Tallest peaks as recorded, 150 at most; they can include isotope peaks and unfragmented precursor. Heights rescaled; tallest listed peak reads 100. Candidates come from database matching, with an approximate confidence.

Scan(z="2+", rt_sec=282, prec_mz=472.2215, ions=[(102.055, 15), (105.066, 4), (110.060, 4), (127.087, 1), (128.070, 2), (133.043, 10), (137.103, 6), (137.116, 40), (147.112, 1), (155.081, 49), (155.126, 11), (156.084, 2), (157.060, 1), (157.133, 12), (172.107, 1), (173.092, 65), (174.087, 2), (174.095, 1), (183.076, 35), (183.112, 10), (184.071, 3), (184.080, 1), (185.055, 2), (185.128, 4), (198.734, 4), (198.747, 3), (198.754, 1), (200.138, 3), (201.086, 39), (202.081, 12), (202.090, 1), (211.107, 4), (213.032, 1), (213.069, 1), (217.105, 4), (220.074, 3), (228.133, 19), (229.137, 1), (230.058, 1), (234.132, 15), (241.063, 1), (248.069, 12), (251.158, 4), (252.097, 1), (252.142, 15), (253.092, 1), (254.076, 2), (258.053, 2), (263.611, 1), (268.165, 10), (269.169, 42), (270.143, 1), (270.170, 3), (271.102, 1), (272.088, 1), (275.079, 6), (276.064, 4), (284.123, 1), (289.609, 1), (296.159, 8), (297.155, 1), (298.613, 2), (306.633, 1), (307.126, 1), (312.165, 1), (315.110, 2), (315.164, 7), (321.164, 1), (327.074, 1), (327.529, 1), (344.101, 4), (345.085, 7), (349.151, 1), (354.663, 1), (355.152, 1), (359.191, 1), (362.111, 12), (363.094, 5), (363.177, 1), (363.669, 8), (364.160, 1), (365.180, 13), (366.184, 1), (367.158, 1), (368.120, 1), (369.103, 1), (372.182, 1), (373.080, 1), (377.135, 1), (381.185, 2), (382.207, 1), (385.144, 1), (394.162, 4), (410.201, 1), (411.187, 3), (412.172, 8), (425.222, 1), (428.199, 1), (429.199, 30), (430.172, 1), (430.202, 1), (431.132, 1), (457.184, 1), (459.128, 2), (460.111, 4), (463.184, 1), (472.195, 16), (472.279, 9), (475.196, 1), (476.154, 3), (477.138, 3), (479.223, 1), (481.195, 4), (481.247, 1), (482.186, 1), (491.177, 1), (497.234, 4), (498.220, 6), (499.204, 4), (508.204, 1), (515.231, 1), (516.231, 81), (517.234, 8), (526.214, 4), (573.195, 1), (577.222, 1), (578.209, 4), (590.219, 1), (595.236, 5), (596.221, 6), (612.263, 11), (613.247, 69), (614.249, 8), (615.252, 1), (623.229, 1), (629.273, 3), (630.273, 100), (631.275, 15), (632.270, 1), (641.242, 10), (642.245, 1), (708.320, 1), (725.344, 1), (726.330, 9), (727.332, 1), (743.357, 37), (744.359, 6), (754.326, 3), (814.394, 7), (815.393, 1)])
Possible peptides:
- EAINSC[Carbamidomethyl]LH: 90%
Mods: carbamidomethylation on C6
Molecular formula: C38H62N12O14S
Precursor mass error: +5.9 ppm
Backbone bonds with an ion: 5 of 7
Species: Homo sapiens
Order taken from the database: C6-H8
Assigned peaks: 630.273 [y5], 516.231 [y4], 613.247 [y5-17], 173.092 [a2], 201.086 [b2], 743.357 [y6], 183.076 [b2-18], 429.199 [y3], 102.055 [a1], 631.275 [y5 isotope], 612.263 [y5-18], 133.043 [imm C(cam)], 726.330 [y6-17], 614.249 [y5-17 isotope], 296.159 [b3-18], 517.234 [y4 isotope], 363.669 [y6-17^2], 814.394 [y7], 744.359 [y6 isotope], 498.220 [b5-17], 497.234 [b5-18], 411.187 [b4-17], 363.177 [y6-18^2], 727.332 [y6-17 isotope], 174.095 [a2 isotope], 725.344 [y6-18], 202.090 [b2 isotope], 410.201 [b4-18], 430.202 [y3 isotope], 372.182 [y6^2], 307.126 [y5-17^2], 815.393 [y7 isotope], 184.080 [b2-18 isotope], 306.633 [y5-18^2], 615.252 [y5-17 2nd isotope]

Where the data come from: The specimen is from Homo sapiens. Sample conditions: strain: HEK293; material: cells; extract: total proteome; method: SILAC labelling; fraction: 06. Peptides were fragmented with HCD.